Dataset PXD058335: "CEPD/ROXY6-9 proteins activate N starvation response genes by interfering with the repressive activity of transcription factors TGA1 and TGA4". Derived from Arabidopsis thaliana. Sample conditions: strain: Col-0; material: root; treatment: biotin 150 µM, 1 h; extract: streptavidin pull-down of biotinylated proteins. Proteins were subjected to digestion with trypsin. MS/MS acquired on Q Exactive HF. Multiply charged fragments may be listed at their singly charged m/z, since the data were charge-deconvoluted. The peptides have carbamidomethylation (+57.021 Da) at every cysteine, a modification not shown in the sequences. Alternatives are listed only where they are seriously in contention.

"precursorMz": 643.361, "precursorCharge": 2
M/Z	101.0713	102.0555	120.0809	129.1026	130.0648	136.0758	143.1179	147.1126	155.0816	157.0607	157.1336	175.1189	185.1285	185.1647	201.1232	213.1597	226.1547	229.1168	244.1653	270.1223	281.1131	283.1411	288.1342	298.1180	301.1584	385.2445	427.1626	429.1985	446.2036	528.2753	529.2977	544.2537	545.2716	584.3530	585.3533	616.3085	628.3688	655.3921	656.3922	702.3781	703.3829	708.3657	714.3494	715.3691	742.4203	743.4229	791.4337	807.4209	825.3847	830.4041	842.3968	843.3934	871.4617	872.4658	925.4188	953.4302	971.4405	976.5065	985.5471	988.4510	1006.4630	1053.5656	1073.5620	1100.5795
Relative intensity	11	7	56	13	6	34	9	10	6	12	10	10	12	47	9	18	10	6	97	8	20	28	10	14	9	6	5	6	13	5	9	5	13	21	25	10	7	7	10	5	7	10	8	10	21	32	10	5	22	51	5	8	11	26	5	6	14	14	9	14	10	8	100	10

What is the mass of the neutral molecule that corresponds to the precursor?
In daltons, 1284.707, from (m/z − 1.00728) × 2.

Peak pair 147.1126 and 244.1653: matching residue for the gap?
The separation is 97.0527, consistent with proline (P) at residue mass 97.0528.

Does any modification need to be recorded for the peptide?
No modification to report.

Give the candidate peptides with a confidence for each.
IVPGQYVAVDPK (99%)

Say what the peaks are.
y1 +K at 147.1126, y2 +P at 244.1653, y5 +AVD at 529.2977, y6 +V at 628.3688, y7 +Y at 791.4337, y9 +GQ at 976.5065, y10 +P at 1073.5620, b2 +IV at 213.1597, y1-H2O at 129.1026, y2-H2O at 226.1547, y10-H2O++ at 528.2753, a2 at 185.1647, PGQ internal at 283.1411, PGQY internal at 446.2036, PGQYV internal at 545.2716, PGQYVA internal at 616.3085, imm Q at 101.0713, imm Y at 136.0758